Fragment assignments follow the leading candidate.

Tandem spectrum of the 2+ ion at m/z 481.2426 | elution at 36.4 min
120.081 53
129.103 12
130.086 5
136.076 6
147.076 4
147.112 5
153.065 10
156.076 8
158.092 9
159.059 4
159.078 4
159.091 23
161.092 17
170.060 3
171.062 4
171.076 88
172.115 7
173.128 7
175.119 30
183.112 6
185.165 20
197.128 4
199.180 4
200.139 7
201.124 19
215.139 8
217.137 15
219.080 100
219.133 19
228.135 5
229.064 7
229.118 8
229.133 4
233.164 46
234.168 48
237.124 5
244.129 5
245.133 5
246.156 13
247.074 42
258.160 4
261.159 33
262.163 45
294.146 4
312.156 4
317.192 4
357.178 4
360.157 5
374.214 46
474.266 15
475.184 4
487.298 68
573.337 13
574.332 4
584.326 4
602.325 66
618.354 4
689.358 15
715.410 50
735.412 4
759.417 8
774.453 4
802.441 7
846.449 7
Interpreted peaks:
y1 +R	175.119
y2 +A	246.156
y3 +A	317.192
y4 +G	374.214
y5 +L	487.298
y6 +D	602.325
y7 +L	715.410
y8 +M	846.449
b2 +DM	247.074
b3 +L	360.157
b4 +D	475.184
y1-NH3	158.092
b2-H2O	229.064
a2	219.080
internal-LD-CO	201.124
internal-ML-CO	217.137
internal-LD	229.118
internal-ML	245.133
internal-DLGA	357.178
Top candidate: DMLDLGAAR (secure)
Chemical formula: C39H68N12O14S
Monoisotopic mass: 960.4699 Da
Precursor error: +0.8 ppm
Bond coverage: 8 of 8
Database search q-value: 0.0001
Protein match: ATP synthase F(1) complex subunit delta, mitochondrial (Atp5f1d, Q9D3D9)
Position in protein: 123-131
Protein's organism: Mus musculus
Observed mass: 960.471 Da
Cleavage: one end was not made by the enzyme
Residues the ladder does not order: none

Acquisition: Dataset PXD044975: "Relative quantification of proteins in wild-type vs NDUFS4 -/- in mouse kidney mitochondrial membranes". The specimen is from Mus musculus. Recorded for this sample: material: kidney mitochondrial membranes; genotype: Ndufs4 knockout (-/-); health: Leigh syndrome model; time: age 4-5 weeks. The protein sample was treated with trypsin for digestion. Spectra were acquired by HCD fragmentation; the instrument was Q Exactive HF.